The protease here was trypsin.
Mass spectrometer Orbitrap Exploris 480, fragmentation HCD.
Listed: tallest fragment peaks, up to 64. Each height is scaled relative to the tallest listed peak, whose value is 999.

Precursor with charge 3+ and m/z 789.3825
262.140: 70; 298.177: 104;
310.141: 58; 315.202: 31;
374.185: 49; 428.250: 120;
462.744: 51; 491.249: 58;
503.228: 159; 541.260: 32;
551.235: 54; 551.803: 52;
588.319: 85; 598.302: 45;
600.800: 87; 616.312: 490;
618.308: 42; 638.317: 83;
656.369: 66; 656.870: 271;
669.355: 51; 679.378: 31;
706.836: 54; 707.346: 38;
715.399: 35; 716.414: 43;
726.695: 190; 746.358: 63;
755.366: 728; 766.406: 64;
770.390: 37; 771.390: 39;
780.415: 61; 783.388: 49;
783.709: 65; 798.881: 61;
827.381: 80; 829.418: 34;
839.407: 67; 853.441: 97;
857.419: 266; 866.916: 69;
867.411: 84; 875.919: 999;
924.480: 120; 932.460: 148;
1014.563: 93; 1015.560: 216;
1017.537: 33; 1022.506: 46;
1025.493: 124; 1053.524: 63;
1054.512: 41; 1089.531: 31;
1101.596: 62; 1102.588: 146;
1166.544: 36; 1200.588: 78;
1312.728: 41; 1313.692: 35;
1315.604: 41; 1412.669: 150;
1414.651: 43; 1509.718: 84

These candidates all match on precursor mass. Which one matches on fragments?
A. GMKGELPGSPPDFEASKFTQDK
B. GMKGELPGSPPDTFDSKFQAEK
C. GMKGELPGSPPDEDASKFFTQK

The answer is A.

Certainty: 0.99
Peak identities: y2 262.140; internal-PPD 310.141; b4 374.185; internal-KGEL 428.250; y8++ 462.744; y4 491.249; b5 503.228; a6 588.319; b6-H2O 598.302; y10++ 600.800; b6 616.312; y5 638.317; y12++ 706.836; y20+++ 726.695; y13-H2O++ 746.358; y13++ 755.366; y6 766.406; b8 770.390; prec-H2O+++ 783.388; prec-NH3+++ 783.709; y14++ 798.881; y15++ 827.381; b9-H2O 839.407; y7 853.441; b9 857.419; y16-H2O++ 866.916; y16-NH3++ 867.411; y16++ 875.919; y8 924.480; y17++ 932.460; y19++ 1025.493; y9 1053.524; y20++ 1089.531; b12 1166.544; y10 1200.588; y11 1315.604; y12 1412.669; y13 1509.718